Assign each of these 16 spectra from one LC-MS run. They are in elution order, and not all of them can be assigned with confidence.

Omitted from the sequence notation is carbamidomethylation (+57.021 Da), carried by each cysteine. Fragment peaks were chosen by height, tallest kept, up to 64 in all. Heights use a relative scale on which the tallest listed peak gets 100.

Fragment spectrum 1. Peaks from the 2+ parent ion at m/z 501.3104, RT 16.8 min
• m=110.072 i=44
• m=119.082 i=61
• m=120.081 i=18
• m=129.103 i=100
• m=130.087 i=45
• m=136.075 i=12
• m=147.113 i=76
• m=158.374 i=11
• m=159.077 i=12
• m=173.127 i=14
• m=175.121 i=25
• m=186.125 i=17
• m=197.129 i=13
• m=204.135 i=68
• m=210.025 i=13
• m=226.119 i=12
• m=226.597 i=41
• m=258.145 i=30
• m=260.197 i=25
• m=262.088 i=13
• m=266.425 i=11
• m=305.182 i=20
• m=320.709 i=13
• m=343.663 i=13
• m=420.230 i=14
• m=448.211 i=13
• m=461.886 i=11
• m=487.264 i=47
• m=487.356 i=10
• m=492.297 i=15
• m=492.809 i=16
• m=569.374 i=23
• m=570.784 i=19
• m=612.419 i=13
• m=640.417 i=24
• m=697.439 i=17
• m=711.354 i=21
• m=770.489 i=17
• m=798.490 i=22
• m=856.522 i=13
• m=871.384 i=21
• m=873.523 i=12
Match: RVVTLAGTGK, 85% or another sequence or form, 15%
Mods: none
Monoisotopic mass: 1000.6029 Da
Precursor mass error: +3.3 ppm
Annotated peaks: y1-H2O at 129.103, y1-NH3 at 130.087, y1 at 147.113, y2-H2O at 186.125, y2 at 204.135, y3 at 305.182, b6++ at 320.709, prec-H2O++ at 492.297, b5 at 569.374, a6 at 612.419, b6 at 640.417, b7 at 697.439, a8 at 770.489, b8 at 798.490

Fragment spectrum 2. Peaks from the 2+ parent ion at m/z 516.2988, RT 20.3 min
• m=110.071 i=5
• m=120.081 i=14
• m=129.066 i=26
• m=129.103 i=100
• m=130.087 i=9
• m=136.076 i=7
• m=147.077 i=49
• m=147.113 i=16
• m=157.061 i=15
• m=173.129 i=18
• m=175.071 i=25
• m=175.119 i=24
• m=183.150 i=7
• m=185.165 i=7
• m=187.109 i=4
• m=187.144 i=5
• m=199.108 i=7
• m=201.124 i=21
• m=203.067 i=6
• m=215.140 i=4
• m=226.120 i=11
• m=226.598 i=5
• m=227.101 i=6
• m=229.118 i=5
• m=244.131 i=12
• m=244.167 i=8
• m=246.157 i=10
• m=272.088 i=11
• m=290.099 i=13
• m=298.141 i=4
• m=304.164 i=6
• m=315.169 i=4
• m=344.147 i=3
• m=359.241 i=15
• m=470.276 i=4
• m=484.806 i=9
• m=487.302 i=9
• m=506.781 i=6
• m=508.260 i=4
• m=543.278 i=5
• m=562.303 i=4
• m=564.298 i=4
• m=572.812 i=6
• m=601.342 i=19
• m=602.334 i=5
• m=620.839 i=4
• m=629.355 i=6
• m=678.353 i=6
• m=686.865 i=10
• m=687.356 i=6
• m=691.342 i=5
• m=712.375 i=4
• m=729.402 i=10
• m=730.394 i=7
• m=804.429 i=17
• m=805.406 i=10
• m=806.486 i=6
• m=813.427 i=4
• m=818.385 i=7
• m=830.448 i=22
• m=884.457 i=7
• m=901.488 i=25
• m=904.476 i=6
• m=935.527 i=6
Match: KVLEFGNPK, 85% or another sequence or form, 15%
Mods: none
Monoisotopic mass: 1030.5811 Da
Precursor mass error: +1.9 ppm
Annotated peaks: Imm-F at 120.081, y1-H2O at 129.103, y1-NH3 at 130.087, y1 at 147.113, y2 at 244.167, y5 at 562.303, y6 at 691.342, y7 at 804.429

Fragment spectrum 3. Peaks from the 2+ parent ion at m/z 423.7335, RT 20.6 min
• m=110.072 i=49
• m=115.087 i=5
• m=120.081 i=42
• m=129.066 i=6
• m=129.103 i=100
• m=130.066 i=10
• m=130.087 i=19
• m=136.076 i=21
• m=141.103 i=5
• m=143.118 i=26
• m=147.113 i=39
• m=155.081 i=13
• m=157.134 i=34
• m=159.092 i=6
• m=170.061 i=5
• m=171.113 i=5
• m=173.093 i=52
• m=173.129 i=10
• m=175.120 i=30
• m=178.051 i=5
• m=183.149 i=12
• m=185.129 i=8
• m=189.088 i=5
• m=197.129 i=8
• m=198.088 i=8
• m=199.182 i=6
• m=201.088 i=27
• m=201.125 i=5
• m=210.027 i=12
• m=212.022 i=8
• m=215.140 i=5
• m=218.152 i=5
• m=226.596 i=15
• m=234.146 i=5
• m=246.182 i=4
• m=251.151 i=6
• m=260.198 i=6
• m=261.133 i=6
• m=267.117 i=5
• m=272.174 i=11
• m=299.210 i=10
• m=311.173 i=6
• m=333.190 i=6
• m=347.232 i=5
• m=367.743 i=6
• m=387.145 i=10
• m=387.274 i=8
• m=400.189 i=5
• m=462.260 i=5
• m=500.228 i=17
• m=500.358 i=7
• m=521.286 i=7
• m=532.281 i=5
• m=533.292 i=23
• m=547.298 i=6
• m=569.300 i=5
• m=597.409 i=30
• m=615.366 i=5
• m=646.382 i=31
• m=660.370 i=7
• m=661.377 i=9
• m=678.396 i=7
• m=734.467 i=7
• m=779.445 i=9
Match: AEIADSIK, 95%
Mods: none
Monoisotopic mass: 845.4494 Da
Precursor mass error: +3.5 ppm
Annotated peaks: y1-H2O at 129.103, y1-NH3 at 130.087, y1 at 147.113, a2 at 173.093, b2 at 201.088, y2 at 260.198, y3 at 347.232, y4 at 462.260, b5 at 500.228, y5 at 533.292, y6 at 646.382
Likely interfering peptide: TKFCHPILVR (3+), giving y1 at 175.120, y3 at 387.274, y4 at 500.358, y5 at 597.409, y6 at 734.467

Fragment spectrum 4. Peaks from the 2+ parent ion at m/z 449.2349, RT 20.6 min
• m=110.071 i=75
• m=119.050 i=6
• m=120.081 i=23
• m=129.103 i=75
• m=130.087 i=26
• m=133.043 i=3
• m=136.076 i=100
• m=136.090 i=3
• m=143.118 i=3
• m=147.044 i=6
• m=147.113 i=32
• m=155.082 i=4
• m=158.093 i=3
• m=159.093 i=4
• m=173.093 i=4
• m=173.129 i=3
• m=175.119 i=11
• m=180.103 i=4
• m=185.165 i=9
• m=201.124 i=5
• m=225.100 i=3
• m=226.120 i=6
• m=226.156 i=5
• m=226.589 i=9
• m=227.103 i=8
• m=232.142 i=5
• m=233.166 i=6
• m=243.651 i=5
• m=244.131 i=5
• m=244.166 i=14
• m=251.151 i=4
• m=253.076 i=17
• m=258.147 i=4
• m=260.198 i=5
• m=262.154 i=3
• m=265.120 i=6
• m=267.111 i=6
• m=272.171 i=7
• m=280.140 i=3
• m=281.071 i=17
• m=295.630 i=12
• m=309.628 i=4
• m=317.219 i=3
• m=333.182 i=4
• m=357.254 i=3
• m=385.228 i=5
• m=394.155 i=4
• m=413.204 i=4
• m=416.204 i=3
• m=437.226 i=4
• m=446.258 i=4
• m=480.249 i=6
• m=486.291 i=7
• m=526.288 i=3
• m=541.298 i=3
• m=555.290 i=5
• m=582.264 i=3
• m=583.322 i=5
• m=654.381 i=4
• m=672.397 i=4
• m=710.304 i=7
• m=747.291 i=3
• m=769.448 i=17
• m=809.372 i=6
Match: unassigned

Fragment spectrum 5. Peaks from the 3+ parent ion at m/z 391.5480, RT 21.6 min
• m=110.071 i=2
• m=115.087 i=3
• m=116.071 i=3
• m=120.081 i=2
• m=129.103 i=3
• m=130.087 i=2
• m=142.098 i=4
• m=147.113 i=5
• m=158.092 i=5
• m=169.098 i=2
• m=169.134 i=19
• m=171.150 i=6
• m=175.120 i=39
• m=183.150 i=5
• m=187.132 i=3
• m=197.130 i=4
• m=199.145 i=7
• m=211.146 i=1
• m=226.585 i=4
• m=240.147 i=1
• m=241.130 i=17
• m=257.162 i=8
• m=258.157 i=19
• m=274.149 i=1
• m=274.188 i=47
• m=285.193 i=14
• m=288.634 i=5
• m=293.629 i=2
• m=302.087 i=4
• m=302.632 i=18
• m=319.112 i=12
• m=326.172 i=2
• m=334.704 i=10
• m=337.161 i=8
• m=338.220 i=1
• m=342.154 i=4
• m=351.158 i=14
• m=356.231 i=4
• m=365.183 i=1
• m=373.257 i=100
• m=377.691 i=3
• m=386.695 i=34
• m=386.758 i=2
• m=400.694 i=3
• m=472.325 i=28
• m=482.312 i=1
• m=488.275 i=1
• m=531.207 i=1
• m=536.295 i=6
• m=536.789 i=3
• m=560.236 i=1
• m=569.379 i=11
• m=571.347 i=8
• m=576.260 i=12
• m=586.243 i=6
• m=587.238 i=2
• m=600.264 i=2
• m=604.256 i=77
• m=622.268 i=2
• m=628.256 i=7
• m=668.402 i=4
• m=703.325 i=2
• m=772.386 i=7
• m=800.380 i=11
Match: none found

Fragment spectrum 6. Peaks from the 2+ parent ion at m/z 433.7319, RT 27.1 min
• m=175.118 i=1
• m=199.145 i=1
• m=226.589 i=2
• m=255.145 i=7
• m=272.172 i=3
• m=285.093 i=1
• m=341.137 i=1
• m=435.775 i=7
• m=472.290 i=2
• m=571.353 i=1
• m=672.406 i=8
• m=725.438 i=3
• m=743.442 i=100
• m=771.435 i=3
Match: unidentified

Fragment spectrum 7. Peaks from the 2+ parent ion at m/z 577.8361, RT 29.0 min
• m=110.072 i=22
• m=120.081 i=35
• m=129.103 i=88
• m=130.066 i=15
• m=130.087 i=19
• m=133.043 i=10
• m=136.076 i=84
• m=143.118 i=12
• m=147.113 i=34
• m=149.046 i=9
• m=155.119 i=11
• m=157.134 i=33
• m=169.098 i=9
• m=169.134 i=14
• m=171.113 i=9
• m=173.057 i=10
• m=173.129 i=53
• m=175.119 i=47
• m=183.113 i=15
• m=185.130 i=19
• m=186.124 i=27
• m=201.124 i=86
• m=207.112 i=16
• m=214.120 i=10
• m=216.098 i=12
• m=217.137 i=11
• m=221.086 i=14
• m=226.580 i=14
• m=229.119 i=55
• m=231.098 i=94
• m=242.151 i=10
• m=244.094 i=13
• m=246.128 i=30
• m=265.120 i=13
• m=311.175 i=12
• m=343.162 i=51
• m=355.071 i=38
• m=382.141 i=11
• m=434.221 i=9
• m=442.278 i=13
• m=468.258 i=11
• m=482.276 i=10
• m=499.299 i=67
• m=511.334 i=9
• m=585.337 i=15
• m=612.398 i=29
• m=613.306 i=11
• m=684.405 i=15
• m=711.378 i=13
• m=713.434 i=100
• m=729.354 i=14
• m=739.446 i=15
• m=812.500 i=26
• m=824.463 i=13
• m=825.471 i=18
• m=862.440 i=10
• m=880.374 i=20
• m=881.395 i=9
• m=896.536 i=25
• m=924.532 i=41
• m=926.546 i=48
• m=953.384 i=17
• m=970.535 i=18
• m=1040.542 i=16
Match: VENVTLGPAVR, 90%
Mods: none
Monoisotopic mass: 1153.6455 Da
Precursor mass error: +10.5 ppm
Annotated peaks: y1 at 175.119, a2 at 201.124, b2 at 229.119, b3 at 343.162, y4 at 442.278, y5-NH3 at 482.276, y5 at 499.299, y7 at 713.434, y8 at 812.500, y9 at 926.546

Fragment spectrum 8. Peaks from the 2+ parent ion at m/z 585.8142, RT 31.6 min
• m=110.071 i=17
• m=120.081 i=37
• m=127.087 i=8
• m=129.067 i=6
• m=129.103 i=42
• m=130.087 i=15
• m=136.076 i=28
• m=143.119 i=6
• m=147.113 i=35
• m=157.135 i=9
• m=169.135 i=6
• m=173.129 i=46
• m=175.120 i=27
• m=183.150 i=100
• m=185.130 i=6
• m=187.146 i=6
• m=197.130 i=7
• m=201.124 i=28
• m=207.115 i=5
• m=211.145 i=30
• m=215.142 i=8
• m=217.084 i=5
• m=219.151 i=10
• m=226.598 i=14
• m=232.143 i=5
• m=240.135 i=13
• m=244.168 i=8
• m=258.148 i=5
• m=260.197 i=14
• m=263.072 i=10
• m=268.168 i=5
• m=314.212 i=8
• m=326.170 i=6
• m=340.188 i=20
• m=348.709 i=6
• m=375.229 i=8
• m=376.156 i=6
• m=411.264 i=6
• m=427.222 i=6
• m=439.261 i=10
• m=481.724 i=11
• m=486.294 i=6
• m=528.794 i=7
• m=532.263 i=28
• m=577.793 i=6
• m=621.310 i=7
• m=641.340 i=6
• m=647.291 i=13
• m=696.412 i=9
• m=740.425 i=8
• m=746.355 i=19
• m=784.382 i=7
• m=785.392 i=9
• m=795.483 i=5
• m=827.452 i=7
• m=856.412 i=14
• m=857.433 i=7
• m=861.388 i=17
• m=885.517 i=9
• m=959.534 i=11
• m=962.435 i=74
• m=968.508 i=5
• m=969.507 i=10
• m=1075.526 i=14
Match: M[Oxidation]DLVHALVEK, 70% or another sequence or form, 30%
Annotated peaks: Imm-H at 110.071, y1-H2O at 129.103, y1-NH3 at 130.087, y1 at 147.113, y2-H2O at 258.148, b2 at 263.072, y6++ at 348.709, y3 at 375.229, b3 at 376.156, y6 at 696.412, y7 at 795.483

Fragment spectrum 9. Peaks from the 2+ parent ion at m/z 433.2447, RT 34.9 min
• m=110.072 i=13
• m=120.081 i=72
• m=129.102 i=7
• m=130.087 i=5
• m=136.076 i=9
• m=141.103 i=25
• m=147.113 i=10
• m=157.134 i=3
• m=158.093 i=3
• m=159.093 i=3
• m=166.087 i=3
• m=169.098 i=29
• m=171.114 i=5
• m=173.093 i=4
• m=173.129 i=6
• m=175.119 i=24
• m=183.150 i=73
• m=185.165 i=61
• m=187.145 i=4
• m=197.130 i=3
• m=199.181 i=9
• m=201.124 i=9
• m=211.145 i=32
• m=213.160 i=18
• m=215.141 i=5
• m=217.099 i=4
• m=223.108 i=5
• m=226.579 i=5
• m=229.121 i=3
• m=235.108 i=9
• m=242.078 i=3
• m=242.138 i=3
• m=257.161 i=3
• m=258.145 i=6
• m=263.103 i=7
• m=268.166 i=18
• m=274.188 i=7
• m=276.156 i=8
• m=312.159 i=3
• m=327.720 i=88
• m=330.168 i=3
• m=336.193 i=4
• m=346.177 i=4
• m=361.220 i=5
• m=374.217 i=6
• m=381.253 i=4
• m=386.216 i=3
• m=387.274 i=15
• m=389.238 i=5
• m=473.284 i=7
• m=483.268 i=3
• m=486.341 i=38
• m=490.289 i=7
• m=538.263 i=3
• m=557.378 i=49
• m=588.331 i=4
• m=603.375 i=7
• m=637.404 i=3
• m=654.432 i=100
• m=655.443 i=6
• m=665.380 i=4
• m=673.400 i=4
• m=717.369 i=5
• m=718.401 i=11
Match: FDITIEK, 90%
Mods: none
Monoisotopic mass: 864.4593 Da
Precursor mass error: +18.0 ppm
Annotated peaks: Imm-F at 120.081, y1-H2O at 129.102, y1-NH3 at 130.087, y1 at 147.113, a2 at 235.108, y2-H2O at 258.145, b2 at 263.103, y2 at 276.156, y3 at 389.238, y4 at 490.289, y5 at 603.375, y6 at 718.401

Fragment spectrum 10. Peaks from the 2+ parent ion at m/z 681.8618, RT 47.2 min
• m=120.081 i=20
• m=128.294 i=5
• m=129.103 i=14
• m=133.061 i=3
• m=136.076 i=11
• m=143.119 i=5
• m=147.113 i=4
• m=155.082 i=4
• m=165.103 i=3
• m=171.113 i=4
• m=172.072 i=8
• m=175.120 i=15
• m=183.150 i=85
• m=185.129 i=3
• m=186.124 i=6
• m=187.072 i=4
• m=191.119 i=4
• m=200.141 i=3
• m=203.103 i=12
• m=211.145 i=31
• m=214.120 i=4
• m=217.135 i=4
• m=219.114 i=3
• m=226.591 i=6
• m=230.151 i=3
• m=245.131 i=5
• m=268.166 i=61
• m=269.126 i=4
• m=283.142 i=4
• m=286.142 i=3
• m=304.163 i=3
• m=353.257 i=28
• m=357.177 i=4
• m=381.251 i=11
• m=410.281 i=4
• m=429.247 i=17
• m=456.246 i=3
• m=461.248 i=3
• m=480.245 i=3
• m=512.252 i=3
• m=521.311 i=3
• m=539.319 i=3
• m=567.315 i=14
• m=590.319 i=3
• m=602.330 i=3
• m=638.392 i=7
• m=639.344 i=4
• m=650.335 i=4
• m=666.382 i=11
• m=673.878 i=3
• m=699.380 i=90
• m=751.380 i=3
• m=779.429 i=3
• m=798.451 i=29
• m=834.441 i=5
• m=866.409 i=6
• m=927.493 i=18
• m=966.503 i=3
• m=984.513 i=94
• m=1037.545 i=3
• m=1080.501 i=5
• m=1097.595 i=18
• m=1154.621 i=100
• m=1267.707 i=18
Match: NGPFIMLSATKPS, 40% or another sequence or form, 60%
Annotated peaks: Imm-F at 120.081, b2 at 172.072, y2 at 203.103, b3 at 269.126, b5-NH3 at 512.252, y6 at 590.319, y8 at 834.441
Likely interfering peptide: GNIDVDTPFGAMK (2+), giving y1 at 147.113, y6 at 650.335, y7 at 751.380, y8 at 866.409, y10 at 1080.501

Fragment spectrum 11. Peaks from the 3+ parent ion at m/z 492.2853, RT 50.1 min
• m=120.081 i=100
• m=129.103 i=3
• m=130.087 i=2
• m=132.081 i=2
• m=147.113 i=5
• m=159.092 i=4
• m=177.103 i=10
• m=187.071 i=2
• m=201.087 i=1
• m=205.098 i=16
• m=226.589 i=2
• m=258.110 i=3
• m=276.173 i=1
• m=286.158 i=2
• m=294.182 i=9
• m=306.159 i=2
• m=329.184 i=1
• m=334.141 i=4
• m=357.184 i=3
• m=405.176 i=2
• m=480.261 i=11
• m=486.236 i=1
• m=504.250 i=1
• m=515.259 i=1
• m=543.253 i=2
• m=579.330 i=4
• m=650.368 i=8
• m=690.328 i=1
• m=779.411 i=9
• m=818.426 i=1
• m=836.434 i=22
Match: SLGIPLVGLDTHPR, 30% or KRDDLWILWTK picked at isotope +1, 10% or another sequence or form, 60%
Annotated peaks, assuming the first: no ion series assigned
Likely interfering peptide: FGEAVWFK (2+), giving y1 at 147.113, b2 at 205.098, y2 at 294.182, b3 at 334.141, b4 at 405.176, y3 at 480.261, y4 at 579.330, y5 at 650.368, b6 at 690.328, y6 at 779.411, y7 at 836.434

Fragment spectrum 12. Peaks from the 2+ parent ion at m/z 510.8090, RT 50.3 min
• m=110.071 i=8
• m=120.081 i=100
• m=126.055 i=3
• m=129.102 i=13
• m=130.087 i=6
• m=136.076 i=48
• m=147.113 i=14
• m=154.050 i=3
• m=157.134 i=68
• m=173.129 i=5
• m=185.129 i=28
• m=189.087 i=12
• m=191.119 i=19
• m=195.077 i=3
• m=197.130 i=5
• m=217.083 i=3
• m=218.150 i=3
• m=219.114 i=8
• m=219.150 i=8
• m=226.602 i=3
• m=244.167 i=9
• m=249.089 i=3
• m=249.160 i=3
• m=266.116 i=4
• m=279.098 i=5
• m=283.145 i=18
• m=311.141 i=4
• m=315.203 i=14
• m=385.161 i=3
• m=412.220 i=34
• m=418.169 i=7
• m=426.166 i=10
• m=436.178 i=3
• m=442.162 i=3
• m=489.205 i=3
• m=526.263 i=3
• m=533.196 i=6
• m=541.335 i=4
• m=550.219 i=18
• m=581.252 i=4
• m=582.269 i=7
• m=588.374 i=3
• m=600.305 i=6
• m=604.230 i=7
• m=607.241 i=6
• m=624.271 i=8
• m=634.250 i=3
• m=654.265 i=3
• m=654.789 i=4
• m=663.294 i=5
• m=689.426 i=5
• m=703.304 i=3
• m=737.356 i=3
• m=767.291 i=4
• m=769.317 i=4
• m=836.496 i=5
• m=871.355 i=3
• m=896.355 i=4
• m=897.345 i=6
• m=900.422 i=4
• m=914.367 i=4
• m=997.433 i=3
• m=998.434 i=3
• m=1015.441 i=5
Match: ALFTSLLQK, 60% or another sequence or form, 40%
Annotated peaks: Imm-F at 120.081, y1-H2O at 129.102, y1-NH3 at 130.087, y1 at 147.113, a2 at 157.134, b2 at 185.129, y5 at 588.374, y6 at 689.426, y7 at 836.496

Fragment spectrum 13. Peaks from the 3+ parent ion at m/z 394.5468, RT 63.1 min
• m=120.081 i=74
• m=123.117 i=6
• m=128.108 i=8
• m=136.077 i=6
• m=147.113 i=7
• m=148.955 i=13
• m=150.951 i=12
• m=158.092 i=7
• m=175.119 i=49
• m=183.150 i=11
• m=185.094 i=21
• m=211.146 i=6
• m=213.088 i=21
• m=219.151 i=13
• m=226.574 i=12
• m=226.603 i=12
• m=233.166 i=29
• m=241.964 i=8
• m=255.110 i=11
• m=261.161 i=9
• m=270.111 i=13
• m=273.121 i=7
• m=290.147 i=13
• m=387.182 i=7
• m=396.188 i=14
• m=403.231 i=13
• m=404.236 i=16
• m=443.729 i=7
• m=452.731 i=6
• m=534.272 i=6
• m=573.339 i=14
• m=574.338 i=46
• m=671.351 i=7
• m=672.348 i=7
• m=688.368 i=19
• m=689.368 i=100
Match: none found

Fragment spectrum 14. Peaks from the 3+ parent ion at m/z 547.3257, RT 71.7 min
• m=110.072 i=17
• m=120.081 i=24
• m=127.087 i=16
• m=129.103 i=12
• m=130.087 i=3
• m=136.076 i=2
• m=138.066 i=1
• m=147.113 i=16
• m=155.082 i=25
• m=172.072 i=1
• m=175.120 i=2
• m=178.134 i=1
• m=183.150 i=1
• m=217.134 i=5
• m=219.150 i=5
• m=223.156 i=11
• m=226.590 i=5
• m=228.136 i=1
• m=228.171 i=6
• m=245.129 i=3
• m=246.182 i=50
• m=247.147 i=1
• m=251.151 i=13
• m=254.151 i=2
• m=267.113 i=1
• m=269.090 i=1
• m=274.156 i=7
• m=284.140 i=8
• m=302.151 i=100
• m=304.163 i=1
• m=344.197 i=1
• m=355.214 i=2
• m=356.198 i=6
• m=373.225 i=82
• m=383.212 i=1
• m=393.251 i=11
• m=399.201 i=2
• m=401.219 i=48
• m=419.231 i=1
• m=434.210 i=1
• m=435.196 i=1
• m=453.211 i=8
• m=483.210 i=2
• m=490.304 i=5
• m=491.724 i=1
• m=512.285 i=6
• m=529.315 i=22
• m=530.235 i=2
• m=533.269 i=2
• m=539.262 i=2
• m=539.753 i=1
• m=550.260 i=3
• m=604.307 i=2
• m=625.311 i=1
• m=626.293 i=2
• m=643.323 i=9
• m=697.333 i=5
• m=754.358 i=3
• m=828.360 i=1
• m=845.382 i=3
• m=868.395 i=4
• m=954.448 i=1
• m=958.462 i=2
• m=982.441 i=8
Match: no reliable match

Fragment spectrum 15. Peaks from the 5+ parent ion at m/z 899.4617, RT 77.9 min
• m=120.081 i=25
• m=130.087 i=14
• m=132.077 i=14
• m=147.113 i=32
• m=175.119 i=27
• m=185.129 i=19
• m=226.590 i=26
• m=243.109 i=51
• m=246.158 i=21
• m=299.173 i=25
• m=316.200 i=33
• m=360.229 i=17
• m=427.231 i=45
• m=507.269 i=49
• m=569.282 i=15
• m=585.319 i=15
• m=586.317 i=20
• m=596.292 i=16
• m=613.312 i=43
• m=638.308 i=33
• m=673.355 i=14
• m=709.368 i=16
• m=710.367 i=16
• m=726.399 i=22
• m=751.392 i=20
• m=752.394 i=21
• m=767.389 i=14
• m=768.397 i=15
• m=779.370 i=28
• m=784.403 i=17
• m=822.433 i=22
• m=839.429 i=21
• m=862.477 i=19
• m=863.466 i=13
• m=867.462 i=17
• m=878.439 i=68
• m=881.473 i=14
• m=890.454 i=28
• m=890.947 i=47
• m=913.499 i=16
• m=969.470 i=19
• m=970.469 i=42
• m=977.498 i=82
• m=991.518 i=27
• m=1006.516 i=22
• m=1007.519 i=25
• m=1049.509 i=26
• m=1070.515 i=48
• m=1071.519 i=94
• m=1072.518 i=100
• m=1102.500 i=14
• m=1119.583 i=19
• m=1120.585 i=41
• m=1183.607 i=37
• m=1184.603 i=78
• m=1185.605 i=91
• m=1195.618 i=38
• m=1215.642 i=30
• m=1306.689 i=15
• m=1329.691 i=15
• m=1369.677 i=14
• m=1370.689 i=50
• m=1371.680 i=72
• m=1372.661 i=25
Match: no peptide assigned

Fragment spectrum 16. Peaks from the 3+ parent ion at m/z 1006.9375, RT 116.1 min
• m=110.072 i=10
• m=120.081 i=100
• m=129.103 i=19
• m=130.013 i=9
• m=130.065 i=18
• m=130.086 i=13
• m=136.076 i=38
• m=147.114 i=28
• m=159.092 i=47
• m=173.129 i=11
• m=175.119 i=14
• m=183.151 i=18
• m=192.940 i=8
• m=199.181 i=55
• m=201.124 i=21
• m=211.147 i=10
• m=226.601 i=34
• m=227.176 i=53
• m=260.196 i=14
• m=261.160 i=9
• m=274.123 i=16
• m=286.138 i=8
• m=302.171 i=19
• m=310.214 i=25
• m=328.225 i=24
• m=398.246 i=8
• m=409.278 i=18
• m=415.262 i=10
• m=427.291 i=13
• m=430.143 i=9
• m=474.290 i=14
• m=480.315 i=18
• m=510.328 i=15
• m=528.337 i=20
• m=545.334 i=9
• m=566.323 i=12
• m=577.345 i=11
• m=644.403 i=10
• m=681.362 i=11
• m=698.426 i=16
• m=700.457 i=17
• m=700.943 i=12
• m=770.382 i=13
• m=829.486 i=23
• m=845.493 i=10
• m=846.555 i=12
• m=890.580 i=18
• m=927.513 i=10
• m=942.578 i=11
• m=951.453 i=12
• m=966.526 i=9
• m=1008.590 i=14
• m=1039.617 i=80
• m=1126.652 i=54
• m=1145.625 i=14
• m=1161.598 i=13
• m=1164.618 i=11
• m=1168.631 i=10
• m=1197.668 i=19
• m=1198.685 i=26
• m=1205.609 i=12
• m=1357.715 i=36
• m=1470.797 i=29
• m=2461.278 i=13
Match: IITVTPLIGVILTTLLCASPIGQVADVLK, 99%
Mods: only the fixed ones
Monoisotopic mass: 3017.7814 Da
Precursor mass error: +3.1 ppm
Annotated peaks: y1-H2O at 129.103, y1-NH3 at 130.086, y1 at 147.114, int(TV-CO) at 173.129, int(PL-CO) at 183.151, a2 at 199.181, int(TV) at 201.124, int(PL) at 211.147, b2 at 227.176, y2 at 260.196, int(LC) at 274.123, int(TVT) at 302.171, b3-H2O at 310.214, b3 at 328.225, b4-H2O at 409.278, b4 at 427.291, y4 at 474.290, b5-H2O at 510.328, b5 at 528.337, y5 at 545.334, y6 at 644.403, y8 at 829.486, b9-H2O at 890.580, y9 at 942.578, y10 at 1039.617, y11 at 1126.652, y12 at 1197.668, y13 at 1357.715, y14 at 1470.797

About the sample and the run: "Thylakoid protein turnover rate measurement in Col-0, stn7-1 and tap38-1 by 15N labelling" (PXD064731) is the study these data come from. Species sampled: Arabidopsis thaliana. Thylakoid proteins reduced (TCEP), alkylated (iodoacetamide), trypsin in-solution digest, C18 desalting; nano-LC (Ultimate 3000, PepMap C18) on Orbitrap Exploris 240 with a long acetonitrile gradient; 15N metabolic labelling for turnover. Sample conditions: strain: Col-0; genotype: wild type; treatment: 15N metabolic labelling. Digested with trypsin. Instrument used: Orbitrap Exploris 240. Fragmentation used: HCD.